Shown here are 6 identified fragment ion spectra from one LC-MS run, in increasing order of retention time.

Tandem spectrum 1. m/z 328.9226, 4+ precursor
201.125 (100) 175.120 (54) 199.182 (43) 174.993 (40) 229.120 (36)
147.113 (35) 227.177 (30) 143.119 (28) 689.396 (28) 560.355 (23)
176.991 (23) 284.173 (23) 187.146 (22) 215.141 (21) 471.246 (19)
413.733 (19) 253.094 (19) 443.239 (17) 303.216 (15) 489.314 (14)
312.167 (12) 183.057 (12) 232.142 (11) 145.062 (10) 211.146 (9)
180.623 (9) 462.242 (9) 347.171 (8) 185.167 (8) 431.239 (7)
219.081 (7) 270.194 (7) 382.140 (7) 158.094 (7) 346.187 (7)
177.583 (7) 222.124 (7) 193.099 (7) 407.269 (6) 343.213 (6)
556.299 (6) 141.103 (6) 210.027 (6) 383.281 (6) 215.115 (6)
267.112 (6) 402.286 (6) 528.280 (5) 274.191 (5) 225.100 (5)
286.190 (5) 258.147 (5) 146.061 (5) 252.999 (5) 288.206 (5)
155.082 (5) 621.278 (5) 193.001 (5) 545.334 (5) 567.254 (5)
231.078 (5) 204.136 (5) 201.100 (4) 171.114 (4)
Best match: SGGGIDHEASVKR
Chance of being right: 0.99
Elemental formula: C53H89N19O20
Bonds covered: 10 of 12
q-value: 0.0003
Stretches of unproven order: S1-G2, G4-I5
Peak annotations: 145.06 b2, 158.09 y1-17, 175.12 y1, 258.15 internal ASV, 286.19 y2-17, 303.22 y2, 382.14 internal DHE, 402.29 y3, 413.73 y7(2+), 462.24 y8-18(2+), 471.25 y8(2+), 489.31 y4, 556.30 y10(2+), 560.36 y5, 689.40 y6

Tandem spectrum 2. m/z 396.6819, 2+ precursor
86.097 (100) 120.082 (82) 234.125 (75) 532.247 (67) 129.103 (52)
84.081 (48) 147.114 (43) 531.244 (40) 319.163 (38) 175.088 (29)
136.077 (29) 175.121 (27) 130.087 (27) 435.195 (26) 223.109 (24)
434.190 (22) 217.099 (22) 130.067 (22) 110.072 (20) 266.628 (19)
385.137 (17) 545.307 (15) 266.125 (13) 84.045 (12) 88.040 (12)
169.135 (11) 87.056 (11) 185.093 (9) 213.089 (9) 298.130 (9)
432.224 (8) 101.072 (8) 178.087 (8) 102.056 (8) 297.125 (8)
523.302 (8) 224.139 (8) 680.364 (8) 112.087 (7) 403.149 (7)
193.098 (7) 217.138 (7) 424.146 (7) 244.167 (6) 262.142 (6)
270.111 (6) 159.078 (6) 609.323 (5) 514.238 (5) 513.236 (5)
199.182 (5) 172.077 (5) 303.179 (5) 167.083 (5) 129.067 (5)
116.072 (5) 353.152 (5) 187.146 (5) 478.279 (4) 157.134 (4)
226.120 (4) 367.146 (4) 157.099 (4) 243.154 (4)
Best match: NFPDGDK
Chance of being right: 0.95
Elemental formula: C34H49N9O13
Bonds covered: 5 of 6
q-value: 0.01
Stretches of unproven order: N1-F2
Peak annotations: 84.08 imm. K-17, 87.06 a1, 88.04 imm. D, 120.08 imm. F, 129.10 y1-18, 130.09 y1-17, 147.11 y1, 234.13 a2, 262.14 y2, 266.13 y5(2+), 270.11 internal PDG, 319.16 y3, 385.14 internal PDGD, 434.19 y4, 513.24 y5-18, 531.24 y5

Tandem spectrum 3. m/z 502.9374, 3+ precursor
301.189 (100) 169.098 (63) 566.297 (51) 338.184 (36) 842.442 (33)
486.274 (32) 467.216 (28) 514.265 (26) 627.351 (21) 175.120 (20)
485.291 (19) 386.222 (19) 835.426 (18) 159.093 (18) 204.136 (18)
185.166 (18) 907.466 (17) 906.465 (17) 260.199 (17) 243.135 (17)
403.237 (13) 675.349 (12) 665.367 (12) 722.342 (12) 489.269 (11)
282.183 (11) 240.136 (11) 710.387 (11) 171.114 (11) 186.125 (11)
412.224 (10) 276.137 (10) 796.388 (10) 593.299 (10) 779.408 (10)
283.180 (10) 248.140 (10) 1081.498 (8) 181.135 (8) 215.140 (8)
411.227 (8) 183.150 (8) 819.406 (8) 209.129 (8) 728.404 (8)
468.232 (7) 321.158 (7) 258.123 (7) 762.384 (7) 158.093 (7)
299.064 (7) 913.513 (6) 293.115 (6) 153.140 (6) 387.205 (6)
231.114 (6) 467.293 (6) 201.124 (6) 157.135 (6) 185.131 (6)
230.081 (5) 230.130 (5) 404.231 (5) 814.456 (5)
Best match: LRDELTNVVEYR
Chance of being right: 0.99
Elemental formula: C65H107N19O22
Bonds covered: 7 of 11
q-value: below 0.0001
Source protein: Lipase (A0A8R2R965)
Protein positions: 390-401
Organism: Bombyx mori
Stretches of unproven order: L1-E4, V9-E10
Peak annotations: 158.09 y1-17, 175.12 y1, 321.16 y2-17, 338.18 y2, 486.27 a4, 514.27 b4, 566.30 y4, 627.35 b5, 665.37 y5, 710.39 b6-18, 728.40 b6, 762.38 y6-17, 779.41 y6, 842.44 b7
Probably co-isolated: AVEKDFGSWDNIK/3 at m/z 503.59, with 171.11 b2, 260.20 y2, 489.27 y4, 675.35 y5, 819.41 y7, 1081.50 y9

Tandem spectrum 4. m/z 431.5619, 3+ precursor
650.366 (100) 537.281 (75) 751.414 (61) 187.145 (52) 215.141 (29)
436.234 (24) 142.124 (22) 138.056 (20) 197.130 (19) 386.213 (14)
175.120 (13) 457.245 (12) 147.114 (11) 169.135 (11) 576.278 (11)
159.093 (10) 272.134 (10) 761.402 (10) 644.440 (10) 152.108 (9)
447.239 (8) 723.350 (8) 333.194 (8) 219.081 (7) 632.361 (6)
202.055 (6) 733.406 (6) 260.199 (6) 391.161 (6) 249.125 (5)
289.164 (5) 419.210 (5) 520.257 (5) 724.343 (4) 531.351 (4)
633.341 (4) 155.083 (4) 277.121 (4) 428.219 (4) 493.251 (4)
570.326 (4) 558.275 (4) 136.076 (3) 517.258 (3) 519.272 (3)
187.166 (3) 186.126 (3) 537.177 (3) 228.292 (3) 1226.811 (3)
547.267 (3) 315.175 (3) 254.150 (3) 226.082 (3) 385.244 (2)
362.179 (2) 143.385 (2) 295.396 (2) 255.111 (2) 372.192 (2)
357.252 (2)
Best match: GKEAALFENWK
Chance of being right: 0.90
Elemental formula: C60H89N15O17
Bonds covered: 7 of 10
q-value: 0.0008
Source protein: Fumarylacetoacetase (693082, Q2F699)
Protein positions: 144-154
Organism: Bombyx mori
Stretches of unproven order: G1-K2, E3-A5
Peak annotations: 147.11 y1, 159.09 imm. W, 186.13 b2, 333.19 y2, 362.18 y5(2+), 447.24 y3, 457.25 b5, 558.28 y4-18, 570.33 b6, 576.28 y4, 723.35 y5

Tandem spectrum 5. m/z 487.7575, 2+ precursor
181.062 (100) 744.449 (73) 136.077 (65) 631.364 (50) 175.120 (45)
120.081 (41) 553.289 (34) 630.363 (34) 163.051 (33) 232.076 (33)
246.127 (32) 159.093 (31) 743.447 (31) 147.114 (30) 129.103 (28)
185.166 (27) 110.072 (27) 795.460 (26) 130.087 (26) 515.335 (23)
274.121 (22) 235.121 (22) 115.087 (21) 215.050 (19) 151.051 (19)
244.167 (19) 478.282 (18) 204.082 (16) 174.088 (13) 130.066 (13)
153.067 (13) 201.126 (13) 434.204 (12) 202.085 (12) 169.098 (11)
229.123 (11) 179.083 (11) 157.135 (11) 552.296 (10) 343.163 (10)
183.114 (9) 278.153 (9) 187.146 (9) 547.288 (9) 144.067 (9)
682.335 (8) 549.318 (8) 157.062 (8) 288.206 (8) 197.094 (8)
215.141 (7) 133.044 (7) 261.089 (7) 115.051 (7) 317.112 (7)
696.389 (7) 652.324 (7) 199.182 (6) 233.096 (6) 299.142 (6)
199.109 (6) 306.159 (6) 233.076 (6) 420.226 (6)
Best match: AC(+57.02)IDNLLR
Chance of being right: 0.90
Elemental formula: C40H71N13O13S
Bonds covered: 5 of 7
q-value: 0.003
Source protein: Inositol-3-phosphate synthase (101745369, A0A8R1WFZ9)
Protein positions: 483-490
Organism: Bombyx mori
Stretches of unproven order: A1-C2, N5-L6
Peak annotations: 133.04 imm. C(cam), 175.12 y1, 204.08 a2, 232.08 b2, 288.21 y2, 515.34 y4, 630.36 y5, 743.45 y6

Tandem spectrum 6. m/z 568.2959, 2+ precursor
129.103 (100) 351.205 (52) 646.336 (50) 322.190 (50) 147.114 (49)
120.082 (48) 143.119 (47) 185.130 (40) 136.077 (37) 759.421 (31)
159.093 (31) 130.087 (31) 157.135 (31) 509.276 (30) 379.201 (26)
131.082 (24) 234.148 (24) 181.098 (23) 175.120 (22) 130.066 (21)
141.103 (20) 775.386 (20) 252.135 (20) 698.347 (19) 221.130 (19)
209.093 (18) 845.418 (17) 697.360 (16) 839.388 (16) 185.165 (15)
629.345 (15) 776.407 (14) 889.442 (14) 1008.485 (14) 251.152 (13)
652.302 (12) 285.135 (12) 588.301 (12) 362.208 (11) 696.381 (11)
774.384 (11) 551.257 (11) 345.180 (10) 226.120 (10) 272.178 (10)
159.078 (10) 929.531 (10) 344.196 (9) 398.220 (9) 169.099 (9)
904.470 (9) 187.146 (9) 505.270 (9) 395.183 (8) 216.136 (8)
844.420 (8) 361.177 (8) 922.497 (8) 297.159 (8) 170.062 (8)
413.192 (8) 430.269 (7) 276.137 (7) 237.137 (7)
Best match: IAIWTADAM(+15.99)K
Chance of being right: 0.90
Elemental formula: C51H82N12O15S
Bonds covered: 4 of 9
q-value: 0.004
Source protein: eIF-4F 25 kDa subunit (732913, Q1HPI1)
Protein positions: 158-167
Organism: Bombyx mori
Stretches of unproven order: I1-A2, I3-W4, A6-M9
Peak annotations: 129.10 y1-18, 130.09 y1-17, 147.11 y1, 157.14 a2, 159.09 imm. W, 185.13 b2, 276.14 y2-18, 551.26 y5, 588.30 y6-64, 652.30 y6

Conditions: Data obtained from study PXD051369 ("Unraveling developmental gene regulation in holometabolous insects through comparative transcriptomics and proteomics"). Taxonomy: Bombyx mori. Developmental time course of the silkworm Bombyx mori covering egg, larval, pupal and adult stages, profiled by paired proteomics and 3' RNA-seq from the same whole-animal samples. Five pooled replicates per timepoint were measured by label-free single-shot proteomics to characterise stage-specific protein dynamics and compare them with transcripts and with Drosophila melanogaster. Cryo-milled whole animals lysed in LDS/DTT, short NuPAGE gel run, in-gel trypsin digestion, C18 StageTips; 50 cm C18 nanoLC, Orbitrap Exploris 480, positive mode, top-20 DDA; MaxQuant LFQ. Sample conditions: material: whole animal; time: egg, freshly laid (white); stage: egg. Digestion enzyme: trypsin. Peptides were fragmented with HCD and the spectra were recorded on Orbitrap Exploris 480.